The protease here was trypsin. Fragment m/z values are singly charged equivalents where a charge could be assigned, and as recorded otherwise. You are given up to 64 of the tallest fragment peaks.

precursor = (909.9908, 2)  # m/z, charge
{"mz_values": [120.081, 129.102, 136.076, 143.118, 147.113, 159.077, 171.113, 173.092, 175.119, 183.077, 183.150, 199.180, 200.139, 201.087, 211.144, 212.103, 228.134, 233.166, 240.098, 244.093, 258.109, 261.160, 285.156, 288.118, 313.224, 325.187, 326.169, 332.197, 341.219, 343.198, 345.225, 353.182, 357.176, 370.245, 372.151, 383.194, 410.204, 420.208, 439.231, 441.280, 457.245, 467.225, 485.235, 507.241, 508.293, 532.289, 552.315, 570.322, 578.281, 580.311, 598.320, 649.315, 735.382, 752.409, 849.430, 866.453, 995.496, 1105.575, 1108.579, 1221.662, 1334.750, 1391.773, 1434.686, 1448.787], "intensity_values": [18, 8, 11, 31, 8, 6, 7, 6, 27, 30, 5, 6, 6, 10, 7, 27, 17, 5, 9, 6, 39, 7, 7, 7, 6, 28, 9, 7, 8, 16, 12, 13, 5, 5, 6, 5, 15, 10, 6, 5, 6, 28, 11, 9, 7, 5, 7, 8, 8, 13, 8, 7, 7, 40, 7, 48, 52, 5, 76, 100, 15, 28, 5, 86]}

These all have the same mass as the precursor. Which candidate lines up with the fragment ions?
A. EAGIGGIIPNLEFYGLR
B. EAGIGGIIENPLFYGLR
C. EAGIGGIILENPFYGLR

The peptide is EAGIGGIILENPFYGLR (C).

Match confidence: 0.99
Matched peaks:
  1221.66 y10
  1448.79 y13
  1108.58 y9
  995.50 y8
  866.45 y7
  752.41 y6
  258.11 b3
  143.12 internal-GI-CO
  183.08 b2-H2O
  467.23 b6-H2O
  1391.77 y12
  212.10 internal-NP
  175.12 y1
  120.08 imm(F)
  228.13 internal-GIG
  1334.75 y11
  410.20 b5-H2O
  580.31 b7-H2O
  353.18 b4-H2O
  345.23 y3
  136.08 imm(Y)
  485.24 b6
  201.09 b2
  240.10 b3-H2O
  570.32 a7
  341.22 internal-IGGI
  598.32 b7
  735.38 y6-NH3
  508.29 y4
  171.11 internal-GI
  285.16 internal-GIGG
  849.43 y7-NH3
  244.09 internal-EN
  173.09 a2
  357.18 internal-LEN